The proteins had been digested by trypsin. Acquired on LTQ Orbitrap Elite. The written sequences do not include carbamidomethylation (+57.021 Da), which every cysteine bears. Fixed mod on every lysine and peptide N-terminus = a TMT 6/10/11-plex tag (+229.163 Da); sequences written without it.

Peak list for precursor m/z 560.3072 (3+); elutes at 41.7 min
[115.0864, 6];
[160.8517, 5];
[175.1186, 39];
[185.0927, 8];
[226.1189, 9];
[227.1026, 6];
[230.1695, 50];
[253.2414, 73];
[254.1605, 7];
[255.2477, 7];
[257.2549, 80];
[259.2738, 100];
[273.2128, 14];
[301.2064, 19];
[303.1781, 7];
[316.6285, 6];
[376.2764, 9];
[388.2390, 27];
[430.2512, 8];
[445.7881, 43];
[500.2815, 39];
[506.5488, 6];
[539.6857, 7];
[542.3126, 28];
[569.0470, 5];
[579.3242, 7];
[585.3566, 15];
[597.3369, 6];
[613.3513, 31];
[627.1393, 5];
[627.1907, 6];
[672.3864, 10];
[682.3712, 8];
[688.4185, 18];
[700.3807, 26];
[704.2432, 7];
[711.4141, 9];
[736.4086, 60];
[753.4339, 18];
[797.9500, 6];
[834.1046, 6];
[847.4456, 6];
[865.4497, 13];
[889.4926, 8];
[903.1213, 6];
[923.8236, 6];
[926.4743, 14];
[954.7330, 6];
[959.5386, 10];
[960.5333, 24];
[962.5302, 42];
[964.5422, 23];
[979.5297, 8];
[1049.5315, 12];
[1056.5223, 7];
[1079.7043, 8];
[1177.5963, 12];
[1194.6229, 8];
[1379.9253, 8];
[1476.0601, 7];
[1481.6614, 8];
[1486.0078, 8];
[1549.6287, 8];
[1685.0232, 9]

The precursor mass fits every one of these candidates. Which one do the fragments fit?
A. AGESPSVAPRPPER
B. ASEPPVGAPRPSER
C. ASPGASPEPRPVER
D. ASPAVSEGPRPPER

Candidate C. Match counts for b and y ions: 2 for A, 3 for B, 11 for C and 4 for D.

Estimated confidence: confident
Peak labels:
736.4086  y6-NH3
230.1695  intact tag
175.1186  y1
500.2815  y4
613.3513  b5
542.3126  b4
388.2390  b2
700.3807  b6
301.2064  b1
753.4339  y6
585.3566  a5
926.4743  b8
273.2128  a1
865.4497  y7-NH3
1177.5963  y11-NH3
1049.5315  y9-NH3
672.3864  a6
226.1189  int(PGA)
1194.6229  y11
682.3712  b6-H2O
979.5297  y8
579.3242  int(PRPVE)